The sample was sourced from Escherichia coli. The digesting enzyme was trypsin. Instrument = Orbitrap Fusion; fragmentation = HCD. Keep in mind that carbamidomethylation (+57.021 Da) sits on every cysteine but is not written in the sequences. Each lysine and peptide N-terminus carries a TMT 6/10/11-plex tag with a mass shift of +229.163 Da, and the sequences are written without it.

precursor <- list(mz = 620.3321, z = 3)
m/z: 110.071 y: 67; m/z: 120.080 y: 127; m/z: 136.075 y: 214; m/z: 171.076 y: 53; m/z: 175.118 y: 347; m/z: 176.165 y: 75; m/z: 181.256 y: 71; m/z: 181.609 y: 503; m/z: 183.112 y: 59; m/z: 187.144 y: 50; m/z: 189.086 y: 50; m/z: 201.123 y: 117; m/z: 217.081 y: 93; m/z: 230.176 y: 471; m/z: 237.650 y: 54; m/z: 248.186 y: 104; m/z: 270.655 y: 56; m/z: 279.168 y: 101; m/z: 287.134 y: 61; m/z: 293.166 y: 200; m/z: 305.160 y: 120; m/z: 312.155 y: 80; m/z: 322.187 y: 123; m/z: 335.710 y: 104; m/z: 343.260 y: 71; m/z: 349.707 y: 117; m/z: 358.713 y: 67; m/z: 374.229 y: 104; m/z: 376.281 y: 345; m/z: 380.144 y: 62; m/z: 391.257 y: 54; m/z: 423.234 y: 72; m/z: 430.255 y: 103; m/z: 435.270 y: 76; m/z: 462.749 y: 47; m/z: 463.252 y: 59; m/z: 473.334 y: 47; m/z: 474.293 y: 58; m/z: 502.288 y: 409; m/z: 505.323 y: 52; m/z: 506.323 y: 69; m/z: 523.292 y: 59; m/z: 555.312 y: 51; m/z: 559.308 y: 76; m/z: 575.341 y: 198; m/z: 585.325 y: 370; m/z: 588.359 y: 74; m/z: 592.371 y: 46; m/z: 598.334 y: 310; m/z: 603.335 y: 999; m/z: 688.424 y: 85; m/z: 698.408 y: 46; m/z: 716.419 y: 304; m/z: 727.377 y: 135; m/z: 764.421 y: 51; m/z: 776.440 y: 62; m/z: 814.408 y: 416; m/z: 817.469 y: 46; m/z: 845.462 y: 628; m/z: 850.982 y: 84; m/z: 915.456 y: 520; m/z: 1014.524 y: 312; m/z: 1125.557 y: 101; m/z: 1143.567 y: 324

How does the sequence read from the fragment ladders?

The precursor at m/z 620.3321, charge 3+, has a neutral mass of 1857.974 Da.

Series: y; read from: C-terminus; start: water plus a proton (19.018):
y1 175.118: +156.100 = R
y2 322.187: +147.069 = F
y3 435.270: +113.083 = L/I
y4 598.334: +163.064 = Y
y5 727.377: +129.043 = E
y6 814.408: +87.031 = S
y7 915.456: +101.048 = T
y8 1014.524: +99.068 = V
y9 1143.567: +129.043 = E
Gap between the last y ion and the whole peptide (MH+): 715.41 = a gap that this step does not resolve

b ladder (N-terminus first), start = proton (1.007):
b? 603.335: +602.328 = a gap that this step does not resolve
b? 716.419: +113.084 = L/I
b? 845.462: +129.043 = E

Together the steps give <602.328>LEVTSEYLFR, with each open stretch written as its mass. Any L could be I.

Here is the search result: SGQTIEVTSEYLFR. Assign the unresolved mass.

(tmt)-SGQT weighs 602.323, for the gap of 602.328.
Peptide mass: 1857.968 Da (calculated).

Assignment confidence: 99%
Identified fragments: 603.335 -> b(4), 845.462 -> b(6), 915.456 -> y(7), 814.408 -> y(6), 585.325 -> b(4)-H2O, 175.118 -> y(1), 1143.567 -> y(9), 1014.524 -> y(8), 598.334 -> y(4), 716.419 -> b(5), 136.075 -> immonium Y, 727.377 -> y(5), 120.080 -> immonium F, 322.187 -> y(2), 305.160 -> y(2)-NH3, 201.123 -> int(VT), 1125.557 -> y(9)-H2O, 217.081 -> int(SE), 435.270 -> y(3), 380.144 -> int(SEY), 287.134 -> int(GQT), 183.112 -> int(VT-H2O), 171.076 -> int(TS-H2O), 189.086 -> int(TS), 698.408 -> b(5)-H2O